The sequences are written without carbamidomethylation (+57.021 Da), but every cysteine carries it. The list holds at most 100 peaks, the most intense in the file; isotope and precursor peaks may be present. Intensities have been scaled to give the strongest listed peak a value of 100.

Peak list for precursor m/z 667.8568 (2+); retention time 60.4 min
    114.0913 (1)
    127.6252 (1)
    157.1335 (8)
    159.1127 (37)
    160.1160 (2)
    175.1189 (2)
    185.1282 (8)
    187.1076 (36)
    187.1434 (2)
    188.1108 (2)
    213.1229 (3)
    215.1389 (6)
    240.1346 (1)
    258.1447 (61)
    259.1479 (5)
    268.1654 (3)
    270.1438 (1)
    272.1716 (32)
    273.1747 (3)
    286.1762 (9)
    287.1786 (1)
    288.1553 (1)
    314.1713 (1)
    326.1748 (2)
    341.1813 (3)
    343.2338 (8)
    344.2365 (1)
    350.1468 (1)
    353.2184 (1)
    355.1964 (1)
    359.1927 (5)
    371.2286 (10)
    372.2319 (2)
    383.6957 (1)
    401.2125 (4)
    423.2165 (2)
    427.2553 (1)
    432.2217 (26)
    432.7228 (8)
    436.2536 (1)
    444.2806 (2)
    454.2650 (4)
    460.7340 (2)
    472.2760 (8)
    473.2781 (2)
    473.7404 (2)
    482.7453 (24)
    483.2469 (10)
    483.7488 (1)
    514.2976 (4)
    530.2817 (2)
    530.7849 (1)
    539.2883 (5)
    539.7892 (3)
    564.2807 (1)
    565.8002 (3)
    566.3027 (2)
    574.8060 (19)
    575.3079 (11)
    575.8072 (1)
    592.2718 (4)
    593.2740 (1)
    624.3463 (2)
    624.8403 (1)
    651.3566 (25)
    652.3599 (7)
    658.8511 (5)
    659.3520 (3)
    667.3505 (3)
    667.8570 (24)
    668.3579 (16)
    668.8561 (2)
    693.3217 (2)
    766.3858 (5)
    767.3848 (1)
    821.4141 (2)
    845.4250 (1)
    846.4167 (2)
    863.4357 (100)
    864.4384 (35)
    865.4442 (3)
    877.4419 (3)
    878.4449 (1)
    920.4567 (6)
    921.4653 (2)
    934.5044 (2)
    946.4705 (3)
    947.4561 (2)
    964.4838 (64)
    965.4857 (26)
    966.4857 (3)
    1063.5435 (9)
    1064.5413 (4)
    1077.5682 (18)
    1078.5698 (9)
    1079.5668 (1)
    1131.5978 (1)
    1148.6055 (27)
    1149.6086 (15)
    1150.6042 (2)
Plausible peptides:
1. SVAITPDHLEPR (99%)
Calculated monoisotopic mass: 1333.6990 Da | Share of listed intensity explained: 95% | Cleavages seen: 11 of 11 | Observed mass: 1333.699 Da
Interpreted peaks:
| m/z | ion |
|---|---|
| 175.1189 | y1 |
| 272.1716 | y2 |
| 401.2125 | y3 |
| 514.2976 | y4 |
| 651.3566 | y5 |
| 766.3858 | y6 |
| 383.6957 | y6^2+ |
| 863.4357 | y7 |
| 432.2217 | y7^2+ |
| 964.4838 | y8 |
| 482.7453 | y8^2+ |
| 1077.5682 | y9 |
| 539.2883 | y9^2+ |
| 1148.6055 | y10 |
| 574.8060 | y10^2+ |
| 624.3463 | y11^2+ |
| 187.1076 | b2 |
| 258.1447 | b3 |
| 371.2286 | b4 |
| 472.2760 | b5 |
| 821.4141 | b8 |
| 934.5044 | b9 |
| 1063.5435 | b10 |
| 845.4250 | y7-H2O |
| 846.4167 | y7-NH3 |
| 423.2165 | y7-H2O^2+ |
| 946.4705 | y8-H2O |
| 947.4561 | y8-NH3 |
| 473.7404 | y8-H2O^2+ |
| 530.2817 | y9-H2O^2+ |
| 565.8002 | y10-H2O^2+ |
| 240.1346 | b3-H2O |
| 353.2184 | b4-H2O |
| 454.2650 | b5-H2O |
| 159.1127 | a2 |
| 343.2338 | a4 |
| 444.2806 | a5 |
| 658.8511 | parent-H2O^2+ |
| 667.8570 | parent^2+ |
| 157.1335 | int AI-CO |
| 185.1282 | int AI |
| 187.1434 | int IT-CO |
| 215.1389 | int IT |
| 268.1654 | int AIT-H2O |
| 286.1762 | int AIT |
| 350.1468 | int PDH |
| 592.2718 | int PDHLE |
| 160.1160 | a2 13C |
| 188.1108 | b2 13C |
| 259.1479 | b3 13C |
| 273.1747 | y2 13C |
| 287.1786 | int AIT 13C |
| 344.2365 | a4 13C |
| 372.2319 | b4 13C |
| 432.7228 | y7^2+ 13C |
| 473.2781 | b5 13C |
| 483.2469 | y8^2+ 13C |
| 483.7488 | y8^2+ 13C2 |
| 530.7849 | y9-H2O^2+ 13C |
| 539.7892 | y9^2+ 13C |
| 566.3027 | y10-H2O^2+ 13C |
| 575.3079 | y10^2+ 13C |
| 575.8072 | y10^2+ 13C2 |
| 593.2740 | int PDHLE 13C |
| 652.3599 | y5 13C |
| 659.3520 | parent-H2O^2+ 13C |
| 668.3579 | parent^2+ 13C |
| 668.8561 | parent^2+ 13C2 |
| 767.3848 | y6 13C |
| 864.4384 | y7 13C |
| 865.4442 | y7 13C2 |
| 965.4857 | y8 13C |
| 966.4857 | y8 13C2 |
| 1064.5413 | b10 13C |
| 1078.5698 | y9 13C |
| 1079.5668 | y9 13C2 |
| 1149.6086 | y10 13C |
| 1150.6042 | y10 13C2 |

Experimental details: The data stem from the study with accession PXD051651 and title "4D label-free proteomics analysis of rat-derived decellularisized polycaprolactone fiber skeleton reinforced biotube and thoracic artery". The analysed material came from Rattus norvegicus. Sample conditions: material: decellularized polycaprolactone fiber reinforced biotube. The proteins were cleaved with trypsin. Recorded with HCD fragmentation (instrument: Orbitrap Fusion).